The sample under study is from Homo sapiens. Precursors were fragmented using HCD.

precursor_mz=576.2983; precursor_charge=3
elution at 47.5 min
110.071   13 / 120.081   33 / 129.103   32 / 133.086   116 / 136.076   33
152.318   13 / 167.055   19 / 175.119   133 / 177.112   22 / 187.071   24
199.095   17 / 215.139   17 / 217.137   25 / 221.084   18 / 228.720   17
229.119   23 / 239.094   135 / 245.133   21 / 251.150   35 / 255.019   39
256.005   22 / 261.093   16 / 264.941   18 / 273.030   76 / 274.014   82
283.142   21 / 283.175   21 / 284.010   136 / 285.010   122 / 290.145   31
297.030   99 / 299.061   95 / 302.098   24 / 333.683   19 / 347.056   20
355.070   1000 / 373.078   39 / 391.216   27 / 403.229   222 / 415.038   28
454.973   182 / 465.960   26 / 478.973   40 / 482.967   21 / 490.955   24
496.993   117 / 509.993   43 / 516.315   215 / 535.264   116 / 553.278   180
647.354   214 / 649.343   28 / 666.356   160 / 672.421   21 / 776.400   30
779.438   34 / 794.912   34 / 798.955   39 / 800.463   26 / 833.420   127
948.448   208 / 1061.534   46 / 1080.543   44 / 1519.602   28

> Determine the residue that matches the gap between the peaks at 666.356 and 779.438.
The gap is 113.082, which matches leucine or isoleucine (L/I), residue mass 113.084.

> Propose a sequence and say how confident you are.
1. HLSNTLLDGEMIIDR, 0.99

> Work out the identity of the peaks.
* 110.07 = immonium H
* 175.12 = y1
* 251.15 = b2
* 290.15 = y2
* 302.10 = DGE internal
* 333.68 = b6++
* 403.23 = y3
* 516.32 = y4
* 535.26 = b5-H2O
* 553.28 = b5
* 647.35 = y5
* 649.34 = b6-NH3
* 666.36 = b6
* 776.40 = y6
* 779.44 = b7
* 833.42 = y7
* 948.45 = y8
* 1061.53 = y9
* 1080.54 = b10

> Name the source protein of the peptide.
mRNA-capping enzyme (RNGTT, O60942), residues 336 to 350.

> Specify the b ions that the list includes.
b2, b5, b6, b7 and b10.

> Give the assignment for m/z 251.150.
m/z: 251.150 | Ion: b2 | Description: the first 2 residues (HL), charge 1+

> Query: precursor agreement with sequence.
Calculation gives m/z 576.2979, hence an error of +0.6 ppm.